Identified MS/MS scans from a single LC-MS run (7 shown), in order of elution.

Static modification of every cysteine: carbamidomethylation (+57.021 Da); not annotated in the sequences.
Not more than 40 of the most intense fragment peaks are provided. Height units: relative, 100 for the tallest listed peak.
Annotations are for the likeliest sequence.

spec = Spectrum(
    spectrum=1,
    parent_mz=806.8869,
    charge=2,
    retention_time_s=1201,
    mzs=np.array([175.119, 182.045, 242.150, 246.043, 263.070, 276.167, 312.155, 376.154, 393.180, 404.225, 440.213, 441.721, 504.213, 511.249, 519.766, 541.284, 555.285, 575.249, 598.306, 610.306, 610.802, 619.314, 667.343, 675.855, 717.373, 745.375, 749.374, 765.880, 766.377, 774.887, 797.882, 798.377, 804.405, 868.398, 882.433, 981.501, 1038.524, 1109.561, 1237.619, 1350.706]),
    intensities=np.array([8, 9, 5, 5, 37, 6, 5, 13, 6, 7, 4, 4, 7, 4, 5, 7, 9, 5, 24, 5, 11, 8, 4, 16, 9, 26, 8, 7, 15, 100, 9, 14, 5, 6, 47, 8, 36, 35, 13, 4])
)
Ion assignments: y1 175.119; LQ internal 242.150; b2 263.070; y2 276.167; b3-CH4SO 312.155; b3 376.154; y3 404.225; b4-CH4SO 440.213; y7++ 441.721; b4 504.213; y9-NH3++ 511.249; y9++ 519.766; y4 541.284; y10++ 555.285; b5 575.249; y5 598.306; y11-H2O++ 610.306; y11-NH3++ 610.802; y11++ 619.314; y12-NH3++ 667.343; y12++ 675.855; y13-CH4SO++ 717.373; y6 745.375; y13++ 749.374; precursor-CH4SO++ 774.887; precursor-H2O++ 797.882; precursor-NH3++ 798.377; b8-CH4SO 804.405; b8 868.398; y7 882.433; y8 981.501; y9 1038.524; y10 1109.561; y11 1237.619; y12 1350.706
Interpretation: DM[Oxidation]LQAGVHFGHQTR
Estimated confidence: confident, 99%

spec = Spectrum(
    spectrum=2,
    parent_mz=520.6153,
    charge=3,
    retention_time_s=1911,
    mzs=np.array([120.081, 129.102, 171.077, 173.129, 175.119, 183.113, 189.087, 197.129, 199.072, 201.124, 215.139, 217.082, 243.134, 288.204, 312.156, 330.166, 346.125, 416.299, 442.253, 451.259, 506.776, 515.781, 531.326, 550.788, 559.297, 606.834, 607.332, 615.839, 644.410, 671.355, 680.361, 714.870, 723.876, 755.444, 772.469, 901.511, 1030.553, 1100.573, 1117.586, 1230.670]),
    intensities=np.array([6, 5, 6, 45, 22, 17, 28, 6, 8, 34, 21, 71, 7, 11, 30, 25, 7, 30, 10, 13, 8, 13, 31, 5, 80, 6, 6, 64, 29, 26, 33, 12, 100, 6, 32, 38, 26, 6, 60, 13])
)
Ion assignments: a2 173.129; y1 175.119; b2-H2O 183.113; SE-CO internal 189.087; SE-H2O internal 199.072; b2 201.124; EL-CO internal 215.139; SE internal 217.082; EL internal 243.134; y2 288.204; b3-H2O 312.156; b3 330.166; SEE internal 346.125; y3 416.299; y7-H2O++ 442.253; y7++ 451.259; y8-H2O++ 506.776; y8++ 515.781; y4 531.326; y9-NH3++ 550.788; y9++ 559.297; y10-H2O++ 606.834; y10-NH3++ 607.332; y10++ 615.839; y5 644.410; y11-H2O++ 671.355; y11++ 680.361; y12-H2O++ 714.870; y12++ 723.876; y6-NH3 755.444; y6 772.469; y7 901.511; y8 1030.553; y9 1117.586; y10 1230.670
Interpretation: ISELSEEQIDKLR
Estimated confidence: confident, 99%

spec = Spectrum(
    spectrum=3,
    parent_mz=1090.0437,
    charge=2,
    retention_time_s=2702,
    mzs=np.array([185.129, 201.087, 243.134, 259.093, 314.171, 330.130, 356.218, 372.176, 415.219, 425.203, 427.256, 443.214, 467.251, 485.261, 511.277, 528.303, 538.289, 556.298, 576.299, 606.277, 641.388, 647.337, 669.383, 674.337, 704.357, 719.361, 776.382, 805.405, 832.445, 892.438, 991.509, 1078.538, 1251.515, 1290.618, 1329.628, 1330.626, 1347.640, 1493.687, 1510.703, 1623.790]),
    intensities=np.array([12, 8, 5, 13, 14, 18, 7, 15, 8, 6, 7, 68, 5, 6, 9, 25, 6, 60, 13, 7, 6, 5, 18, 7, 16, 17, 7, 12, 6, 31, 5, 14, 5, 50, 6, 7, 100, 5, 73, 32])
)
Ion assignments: b2 185.129; AE internal 201.087; EI internal 243.134; EE internal 259.093; b3 314.171; AEE internal 330.130; EII internal 356.218; EEI internal 372.176; a4 415.219; b4-H2O 425.203; b4 443.214; EEII internal 485.261; a5 528.303; b5-H2O 538.289; b5 556.298; y5 576.299; a6 641.388; y6 647.337; b6 669.383; y7 704.357; y8 805.405; b7 832.445; y9 892.438; y10 991.509; y11 1078.538; y13 1290.618; y14-H2O 1329.628; y14-H2O isotope 1330.626; y14 1347.640; y15-NH3 1493.687; y15 1510.703; y16 1623.790
Interpretation: LAEEIIYGPDSVSTGASNDIK
Estimated confidence: confident, 99%

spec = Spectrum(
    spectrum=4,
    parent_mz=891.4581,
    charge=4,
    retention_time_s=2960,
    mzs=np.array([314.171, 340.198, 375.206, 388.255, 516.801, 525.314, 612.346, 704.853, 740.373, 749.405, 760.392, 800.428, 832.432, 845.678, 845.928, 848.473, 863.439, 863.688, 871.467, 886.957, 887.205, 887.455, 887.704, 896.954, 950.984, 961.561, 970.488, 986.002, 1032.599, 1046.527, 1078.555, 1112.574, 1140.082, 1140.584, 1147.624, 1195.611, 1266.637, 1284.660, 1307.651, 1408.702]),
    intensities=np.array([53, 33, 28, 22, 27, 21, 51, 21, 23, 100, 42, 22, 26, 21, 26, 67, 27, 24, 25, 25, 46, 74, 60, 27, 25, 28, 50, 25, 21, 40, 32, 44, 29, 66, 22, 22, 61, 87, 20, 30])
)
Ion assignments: b3 314.171; PNK internal 340.198; y7++ 375.206; y4 388.255; y10++ 516.801; y5 525.314; y6 612.346; y13++ 704.853; y14++ 740.373; y7 749.405; y21+++ 760.392; y16++ 832.432; y8 848.473; precursor-H2O++++ 886.957; precursor-NH3++++ 887.205; precursor-NH3++++ isotope 887.455; precursor-NH3++++ 2nd isotope 887.704; y17++ 896.954; y9 961.561; y18++ 970.488; b18++ 986.002; y10 1032.599; b10 1112.574; y21++ 1140.082; y21++ isotope 1140.584; y11 1147.624; b11-H2O 1195.611; b12-H2O 1266.637; b12 1284.660; y12 1307.651; y13 1408.702
Interpretation: LAELTNHSFVTAPNKFEALATCDALVHSHGALK
Estimated confidence: confident, 99%

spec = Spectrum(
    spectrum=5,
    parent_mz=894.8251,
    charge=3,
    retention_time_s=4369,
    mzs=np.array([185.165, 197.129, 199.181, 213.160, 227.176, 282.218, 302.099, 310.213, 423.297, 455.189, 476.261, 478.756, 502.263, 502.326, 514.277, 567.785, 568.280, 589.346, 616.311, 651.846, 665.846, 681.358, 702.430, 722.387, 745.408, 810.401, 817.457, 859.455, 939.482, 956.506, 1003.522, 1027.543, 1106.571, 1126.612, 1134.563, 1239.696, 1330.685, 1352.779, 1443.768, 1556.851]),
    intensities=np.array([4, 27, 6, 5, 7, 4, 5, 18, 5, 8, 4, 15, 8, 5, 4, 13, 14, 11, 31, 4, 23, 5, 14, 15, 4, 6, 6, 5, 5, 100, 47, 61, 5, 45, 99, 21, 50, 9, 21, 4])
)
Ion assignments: VI-CO internal 185.165; PV internal 197.129; LI-CO internal 199.181; VI internal 213.160; LI internal 227.176; DAD internal 302.099; PVI internal 310.213; PVII internal 423.297; PNNE internal 455.189; b5 476.261; y8++ 478.756; b10++ 502.263; y4 502.326; y9++ 514.277; b11++ 567.785; PNNEL internal 568.280; b6 589.346; b12++ 616.311; b13++ 665.846; PNNELL internal 681.358; b7 702.430; b14++ 722.387; y6 745.408; b8 817.457; y7 859.455; y8-NH3 939.482; y8 956.506; b10 1003.522; y9 1027.543; a11 1106.571; y10 1126.612; b11 1134.563; y11 1239.696; b13 1330.685; y12 1352.779; b14 1443.768; b15 1556.851
Interpretation: HGPLALIDADMPVIIVAPNNELLEK
Estimated confidence: confident, 99%

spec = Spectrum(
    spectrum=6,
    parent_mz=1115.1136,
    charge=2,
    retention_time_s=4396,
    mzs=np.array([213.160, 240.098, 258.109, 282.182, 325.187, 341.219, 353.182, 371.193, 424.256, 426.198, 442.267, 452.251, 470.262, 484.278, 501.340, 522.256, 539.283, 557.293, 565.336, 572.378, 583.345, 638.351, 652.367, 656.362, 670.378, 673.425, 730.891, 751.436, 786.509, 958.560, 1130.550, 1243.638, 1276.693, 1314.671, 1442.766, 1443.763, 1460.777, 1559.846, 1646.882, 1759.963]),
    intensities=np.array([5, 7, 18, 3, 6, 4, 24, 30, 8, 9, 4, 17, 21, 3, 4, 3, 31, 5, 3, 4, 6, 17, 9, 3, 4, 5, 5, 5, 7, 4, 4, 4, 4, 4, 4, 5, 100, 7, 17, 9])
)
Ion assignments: LV internal 213.160; b2-H2O 240.098; b2 258.109; QLV internal 341.219; b3-H2O 353.182; b3 371.193; a4 442.267; b4-H2O 452.251; b4 470.262; y5 501.340; b5-H2O 565.336; y6 572.378; b5 583.345; b6-H2O 652.367; b6 670.378; y7 673.425; y15++ 730.891; b7-H2O 751.436; y8 786.509; y10 958.560; y13 1276.693; y15-H2O 1442.766; y15-H2O isotope 1443.763; y15 1460.777; y16 1559.846; y17 1646.882; y18 1759.963
Interpretation: EQLVISVPSGNFGDLTAGLLAK
Estimated confidence: confident, 99%

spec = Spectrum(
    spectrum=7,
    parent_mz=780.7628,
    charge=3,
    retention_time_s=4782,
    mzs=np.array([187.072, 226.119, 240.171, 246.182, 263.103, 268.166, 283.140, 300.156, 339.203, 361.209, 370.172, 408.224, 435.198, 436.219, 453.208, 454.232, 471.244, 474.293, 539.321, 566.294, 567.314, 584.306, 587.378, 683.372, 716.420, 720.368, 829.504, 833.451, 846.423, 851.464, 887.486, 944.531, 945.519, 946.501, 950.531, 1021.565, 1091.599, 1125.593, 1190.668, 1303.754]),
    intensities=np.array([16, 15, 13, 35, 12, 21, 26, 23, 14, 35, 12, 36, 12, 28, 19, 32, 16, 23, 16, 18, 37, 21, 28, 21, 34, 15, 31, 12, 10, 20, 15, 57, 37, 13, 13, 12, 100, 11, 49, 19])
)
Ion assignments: b2 187.072; y2 246.182; FD internal 263.103; LPG internal 268.166; PAN internal 283.140; b3 300.156; GIPA internal 339.203; y3 361.209; PANS internal 370.172; b5-H2O 436.219; b5 454.232; DIEL internal 471.244; y4 474.293; a6 539.321; b6 567.314; PANSTL internal 584.306; y5 587.378; y6 716.420; y7 829.504; y16++ 887.486; y8 944.531; y8 isotope 945.519; y9 1091.599; y10 1190.668; y11 1303.754
Interpretation: ADLPGIPANSTLVFDIELLDVK
Estimated confidence: confident, 99%

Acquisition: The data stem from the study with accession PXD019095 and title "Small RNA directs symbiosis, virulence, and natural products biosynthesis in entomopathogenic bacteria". Sample source (organism): Photorhabdus laumondii. The digestion used trypsin. The measurements were made on Q Exactive.